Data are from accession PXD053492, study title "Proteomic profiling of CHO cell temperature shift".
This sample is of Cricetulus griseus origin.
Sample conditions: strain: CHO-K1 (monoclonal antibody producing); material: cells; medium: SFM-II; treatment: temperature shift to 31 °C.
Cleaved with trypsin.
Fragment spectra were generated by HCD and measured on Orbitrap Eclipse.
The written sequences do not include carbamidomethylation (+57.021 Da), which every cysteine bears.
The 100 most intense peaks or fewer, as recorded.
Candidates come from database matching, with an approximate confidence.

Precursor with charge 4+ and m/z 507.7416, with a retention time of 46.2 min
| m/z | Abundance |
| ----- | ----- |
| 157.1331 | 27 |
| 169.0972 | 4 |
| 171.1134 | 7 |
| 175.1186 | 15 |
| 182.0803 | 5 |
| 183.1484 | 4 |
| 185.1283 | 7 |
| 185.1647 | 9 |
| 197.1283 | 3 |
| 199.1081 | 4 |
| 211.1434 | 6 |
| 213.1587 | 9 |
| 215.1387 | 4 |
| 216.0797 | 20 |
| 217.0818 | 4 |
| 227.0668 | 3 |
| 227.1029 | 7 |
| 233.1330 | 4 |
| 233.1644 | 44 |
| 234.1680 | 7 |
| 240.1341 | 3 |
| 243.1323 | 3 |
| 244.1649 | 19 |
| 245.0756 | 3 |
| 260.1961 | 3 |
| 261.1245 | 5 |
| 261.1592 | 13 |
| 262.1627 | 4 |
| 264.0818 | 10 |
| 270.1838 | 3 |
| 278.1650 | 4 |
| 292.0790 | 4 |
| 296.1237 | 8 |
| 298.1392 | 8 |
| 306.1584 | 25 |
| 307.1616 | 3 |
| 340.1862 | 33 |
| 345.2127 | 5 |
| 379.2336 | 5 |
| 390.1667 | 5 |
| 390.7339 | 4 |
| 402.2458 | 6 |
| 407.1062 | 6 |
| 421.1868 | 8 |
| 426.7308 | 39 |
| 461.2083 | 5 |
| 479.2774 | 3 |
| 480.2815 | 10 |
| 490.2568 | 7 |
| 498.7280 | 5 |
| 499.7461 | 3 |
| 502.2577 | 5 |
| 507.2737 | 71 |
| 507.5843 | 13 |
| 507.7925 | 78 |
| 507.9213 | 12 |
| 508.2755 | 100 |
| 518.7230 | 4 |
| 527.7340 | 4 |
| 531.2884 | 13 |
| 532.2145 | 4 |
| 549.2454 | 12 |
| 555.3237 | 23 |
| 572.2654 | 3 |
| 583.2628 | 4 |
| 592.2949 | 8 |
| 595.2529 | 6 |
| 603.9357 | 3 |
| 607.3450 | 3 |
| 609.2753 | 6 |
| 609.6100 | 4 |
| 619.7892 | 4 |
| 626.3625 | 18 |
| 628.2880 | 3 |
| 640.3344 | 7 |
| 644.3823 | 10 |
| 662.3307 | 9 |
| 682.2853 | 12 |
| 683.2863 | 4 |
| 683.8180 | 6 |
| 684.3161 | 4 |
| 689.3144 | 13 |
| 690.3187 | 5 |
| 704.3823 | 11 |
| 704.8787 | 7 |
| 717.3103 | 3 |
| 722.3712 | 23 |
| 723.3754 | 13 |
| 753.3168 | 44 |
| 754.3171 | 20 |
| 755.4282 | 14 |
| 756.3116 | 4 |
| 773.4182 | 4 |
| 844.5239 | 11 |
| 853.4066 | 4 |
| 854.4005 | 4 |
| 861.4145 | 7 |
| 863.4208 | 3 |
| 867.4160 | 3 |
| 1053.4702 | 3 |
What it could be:
- ALEDETKNHEAQIQDMR, 0.99
Modifications: none
Monoisotopic mass: 2026.9378 Da
Precursor error: -0.3 ppm
Matched intensity: 12%
Backbone bonds with an ion: 9 of 16
Source protein: Myosin-10 (Myh10, A0A8C2MF92)
Location: 1213-1229
Order not shown by the fragments: A1-L2, D4-E10
Labelled peaks: 157.1331: a2, 175.1186: y1, 185.1283: b2, 306.1584: y2, 307.1616: y2 isotope, 421.1868: y3, 532.2145: y4-NH3, 549.2454: y4, 572.2654: y14(3+), 619.7892: b11(2+), 662.3307: y5, 683.8180: b12(2+), 684.3161: b12(2+) isotope, 861.4145: y7
Likely interfering peptide: CMDVYTPK [z=2] - 244.1649: y2, 292.0790: b2, 345.2127: y3, 407.1062: b3, 508.2755: y4, 607.3450: y5, 722.3712: y6